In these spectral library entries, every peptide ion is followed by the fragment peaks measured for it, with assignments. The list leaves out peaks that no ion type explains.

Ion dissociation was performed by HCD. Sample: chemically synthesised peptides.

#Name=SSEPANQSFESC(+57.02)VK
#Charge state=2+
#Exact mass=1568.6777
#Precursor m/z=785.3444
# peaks
633.791   999 y11++
1266.574   212 y11
856.384   140 y7
286.102   91 b3-H2O
1098.478   78 y9
984.441   68 y8
776.831   66 precursor-NH3++
625.277   62 y11-NH3++
493.243   53 y4
698.311   49 y12++
769.353   47 y6
776.340   36 precursor-H2O++
157.060   36 b2-H2O
147.112   35 y1
1169.515   35 y10
283.139   29 internal PAN
175.071   28 b2
622.282   27 y5
624.785   25 y11-H2O++
102.055   25 imm. E
714.303   24 b7
169.096   18 internal PA
Reliability: high

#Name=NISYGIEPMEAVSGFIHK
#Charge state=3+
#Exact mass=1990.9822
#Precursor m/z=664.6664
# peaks
882.932   999 y16++
200.139   931 a2
228.133   407 b2
1215.615   323 y11
757.885   261 y14++
839.415   254 y15++
608.312   227 y11++
672.833   129 y12++
688.376   114 y6
1344.655   91 y12
315.165   90 b3
297.155   85 b3-H2O
858.481   84 y8
308.123   63 internal SYG
787.444   62 y7
421.207   50 internal ISYG
460.220   46 b4-H2O
874.429   43 b8
658.660   41 precursor-H2O+++
987.523   40 y9
601.342   38 y5
729.373   36 y13++
397.252   35 y3
284.171   34 y2
223.107   31 internal SY-CO
873.926   30 y16-H2O++
143.117   29 internal GI-CO
147.112   29 y1
463.218   27 internal YGIE
358.141   26 internal EPM
251.102   25 internal SY
599.303   24 y11-H2O++
298.139   23 b3-NH3
777.372   23 b7
171.112   22 internal GI
211.107   20 b2-NH3
Reliability: high

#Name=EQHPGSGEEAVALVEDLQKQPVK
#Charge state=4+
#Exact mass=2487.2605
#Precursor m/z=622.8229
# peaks
684.399   999 y12++
648.880   505 y11++
592.338   441 y10++
733.933   327 y13++
1022.418   286 b10
343.235   249 y3
1084.598   231 y9
1004.406   190 b10-H2O
542.805   182 y9++
769.452   173 y14++
933.371   168 b9-H2O
804.325   167 b8-H2O
951.377   162 b9
822.338   150 b8
955.557   131 y8
395.167   124 b3
1183.672   116 y10
147.113   115 y1
675.283   107 b7-H2O
157.134   103 internal AL-CO
185.129   103 internal AL
599.390   97 y5
143.118   95 internal AV-CO
377.157   87 b3-H2O
284.197   85 internal VAL
511.710   83 b10++
171.113   82 internal AV
476.192   79 b9++
727.447   78 y6
185.165   76 internal LV-CO
618.258   76 b6-H2O
840.536   68 y7
834.480   68 y15++ iso1
129.102   65 y1-H2O
833.974   59 y15++
201.087   58 internal EA
557.219   58 internal PGSGEE
428.175   55 internal PGSGE
478.281   55 y8++
110.071   54 imm. H
454.265   51 y4-NH3
502.707   51 b10-H2O++
467.188   50 b9-H2O++
229.119   49 internal VE
471.293   48 y4
242.150   45 internal LQ
187.071   44 internal GE
402.667   43 b8-H2O++
213.160   43 internal LV
130.087   42 y1-NH3
344.146   40 internal VED
411.671   39 b8++
531.231   38 b5-H2O
453.280   38 y4-H2O
201.124   37 internal VE-CO
Reliability: high